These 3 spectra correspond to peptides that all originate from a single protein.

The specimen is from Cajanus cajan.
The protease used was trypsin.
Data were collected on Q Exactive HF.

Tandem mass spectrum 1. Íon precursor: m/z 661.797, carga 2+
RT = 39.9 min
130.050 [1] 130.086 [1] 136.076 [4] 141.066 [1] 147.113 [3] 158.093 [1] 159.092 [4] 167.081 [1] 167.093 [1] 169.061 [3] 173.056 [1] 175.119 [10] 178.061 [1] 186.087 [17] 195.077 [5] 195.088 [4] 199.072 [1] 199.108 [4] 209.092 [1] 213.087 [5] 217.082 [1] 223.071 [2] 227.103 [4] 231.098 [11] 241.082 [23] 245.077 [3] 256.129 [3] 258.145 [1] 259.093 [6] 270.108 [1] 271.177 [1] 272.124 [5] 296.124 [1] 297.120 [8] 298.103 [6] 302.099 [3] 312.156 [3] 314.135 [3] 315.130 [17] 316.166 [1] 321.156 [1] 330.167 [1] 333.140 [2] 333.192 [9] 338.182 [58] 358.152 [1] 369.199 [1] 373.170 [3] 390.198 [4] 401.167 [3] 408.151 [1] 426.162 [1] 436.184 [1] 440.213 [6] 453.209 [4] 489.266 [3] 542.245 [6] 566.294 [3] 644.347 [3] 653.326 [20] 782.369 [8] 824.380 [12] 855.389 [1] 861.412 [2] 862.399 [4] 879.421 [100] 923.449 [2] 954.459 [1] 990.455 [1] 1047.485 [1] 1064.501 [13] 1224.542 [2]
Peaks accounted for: y1 +R at 175.119, y2 +Y at 338.182, y3 +D at 453.209, y4 +L at 566.294, y5 +S at 653.326, y6 +E at 782.369, y7 +P at 879.421, y7²⁺ at 440.213, y9 +GQ at 1064.501, b2 +EE at 259.093, y1-NH3 at 158.093, y2-NH3 at 321.156, y3-NH3 at 436.184, y7-H2O at 861.412, y7-NH3 at 862.399, y8-NH3 at 990.455, b2-H2O at 241.082, b3-H2O at 298.103, b4-H2O at 426.162, a2 at 231.098, internal-GQ at 186.087, internal-ES-H2O at 199.072, internal-PE-CO at 199.108, internal-PE-H2O at 209.092, internal-ES at 217.082, internal-PE at 227.103, internal-PES-H2O at 296.124, internal-EGQ-H2O at 297.120, internal-ESL-H2O at 312.156, internal-PES at 314.135, internal-EGQ at 315.130, internal-ESL at 330.167, internal-PESLD at 542.245, immonium Y at 136.076
Call: EEGQPESLDYR
Probability correct: 99%
Likely interfering peptide: VGDEVYGDVNEK (2+, m/z 662.31): y1 at 147.113, b3 at 272.124, y3 at 390.198, b4 at 401.167, y4 at 489.266, y7 at 824.380, y8 at 923.449, y11 at 1224.542

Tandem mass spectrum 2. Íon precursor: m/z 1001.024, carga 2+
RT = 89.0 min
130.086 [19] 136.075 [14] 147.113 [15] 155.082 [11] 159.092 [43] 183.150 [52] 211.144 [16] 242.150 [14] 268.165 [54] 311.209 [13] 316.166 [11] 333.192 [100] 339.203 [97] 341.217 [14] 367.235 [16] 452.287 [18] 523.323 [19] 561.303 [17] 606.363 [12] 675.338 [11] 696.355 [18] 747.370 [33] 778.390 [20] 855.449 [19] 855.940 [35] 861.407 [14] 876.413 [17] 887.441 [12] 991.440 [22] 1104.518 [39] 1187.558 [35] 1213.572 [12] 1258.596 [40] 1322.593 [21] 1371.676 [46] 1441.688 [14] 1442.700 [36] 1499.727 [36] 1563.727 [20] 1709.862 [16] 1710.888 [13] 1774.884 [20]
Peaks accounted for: y1 +K at 147.113, y2 +W at 333.192, y4 +LD at 561.303, y6 +GE at 747.370, y7 +E at 876.413, y8 +D at 991.440, y9 +I at 1104.518, y11 +AM[+15.9949] at 1322.593, y14 +GAL at 1563.727, y16²⁺ +PL at 887.441, y1-NH3 at 130.086, y2-NH3 at 316.166, y10-CH4SO at 1187.558, y11-CH4SO at 1258.596, y12-CH4SO at 1371.676, b2-NH3 at 211.144, internal-LGA at 242.150, internal-PLG at 268.165, internal-PLGA at 339.203, internal-PLGAL at 452.287, internal-PLGALA at 523.323, immonium W at 159.092
Call: VKPLGALAM[+15.9949]IDEGELDWK
Probability correct: 99%

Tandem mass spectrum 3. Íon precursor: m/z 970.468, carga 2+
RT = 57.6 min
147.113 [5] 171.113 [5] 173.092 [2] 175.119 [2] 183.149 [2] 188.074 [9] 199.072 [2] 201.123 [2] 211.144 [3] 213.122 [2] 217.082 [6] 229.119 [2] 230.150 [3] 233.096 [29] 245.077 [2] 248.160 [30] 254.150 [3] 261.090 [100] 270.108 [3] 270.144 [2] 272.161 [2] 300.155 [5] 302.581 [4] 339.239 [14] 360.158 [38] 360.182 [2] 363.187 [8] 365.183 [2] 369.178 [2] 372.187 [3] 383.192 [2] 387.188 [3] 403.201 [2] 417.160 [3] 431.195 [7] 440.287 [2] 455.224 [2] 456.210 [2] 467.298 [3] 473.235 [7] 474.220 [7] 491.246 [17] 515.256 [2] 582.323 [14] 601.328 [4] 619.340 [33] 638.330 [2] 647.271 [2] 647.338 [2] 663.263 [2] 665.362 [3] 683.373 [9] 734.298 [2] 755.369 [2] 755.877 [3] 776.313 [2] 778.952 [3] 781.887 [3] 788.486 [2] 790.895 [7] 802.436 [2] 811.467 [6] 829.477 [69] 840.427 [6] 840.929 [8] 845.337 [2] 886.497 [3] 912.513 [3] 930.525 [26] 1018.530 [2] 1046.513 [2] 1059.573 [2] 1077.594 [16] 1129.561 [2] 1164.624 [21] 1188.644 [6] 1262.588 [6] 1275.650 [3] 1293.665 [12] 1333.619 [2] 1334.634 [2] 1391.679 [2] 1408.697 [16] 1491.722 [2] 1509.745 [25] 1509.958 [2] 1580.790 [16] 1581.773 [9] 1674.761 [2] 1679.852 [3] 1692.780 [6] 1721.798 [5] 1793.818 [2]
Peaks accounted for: y1 +K at 147.113, y2 +T at 248.160, y3 +D at 363.187, y4 +Q at 491.246, y5 +K at 619.340, y7 +PI at 829.477, y8 +T at 930.525, y9 +F at 1077.594, y10 +S at 1164.624, y11 +E at 1293.665, y11²⁺ at 647.338, y12 +D at 1408.697, y13 +T at 1509.745, y13²⁺ at 755.369, y14 +A at 1580.790, y14²⁺ at 790.895, y15 +V at 1679.852, y15²⁺ at 840.427, b2 +ME at 261.090, b3 +V at 360.158, b4 +A at 431.195, b6 +TD at 647.271, b7 +E at 776.313, b15 at 1692.780, b16 +T at 1793.818, y2-H2O at 230.150, y4-H2O at 473.235, y4-NH3 at 474.220, y5-H2O at 601.328, y7-H2O at 811.467, y8-H2O at 912.513, y9-H2O at 1059.573, y11-H2O at 1275.650, y11-H2O²⁺ at 638.330, y12-NH3 at 1391.679, y13-H2O at 1491.722, y14-H2O²⁺ at 781.887, b8-H2O at 845.337, b15-H2O at 1674.761, a2 at 233.096, a4 at 403.201, internal-VA at 171.113, internal-AT at 173.092, internal-PI-CO at 183.149, internal-TD-H2O at 199.072, internal-EV-CO at 201.123, internal-PI at 211.144, internal-TD at 217.082, internal-EV at 229.119, internal-DE at 245.077, internal-VAT-H2O at 254.150, internal-VAT at 272.161, internal-EVA at 300.155, internal-PIK at 339.239, internal-KQD at 372.187, internal-VATD at 387.188, internal-ATDE at 417.160, internal-TPIK at 440.287, internal-PIKQ at 467.298, internal-PIKQD at 582.323, internal-PIKQDT at 683.373, y13²⁺+i at 755.877, y15²⁺+i at 840.929
Call: MEVATDESFTPIKQDTK
Probability correct: 99%

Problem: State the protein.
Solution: inorganic diphosphatase (KK1_029858, A0A151S0Z7).

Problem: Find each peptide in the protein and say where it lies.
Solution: EEGQPESLDYR (57-67), MEVATDESFTPIKQDTK (107-123), VKPLGALAMIDEGELDWK (183-200).

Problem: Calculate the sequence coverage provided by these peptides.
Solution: 46 of 288 residues (16%).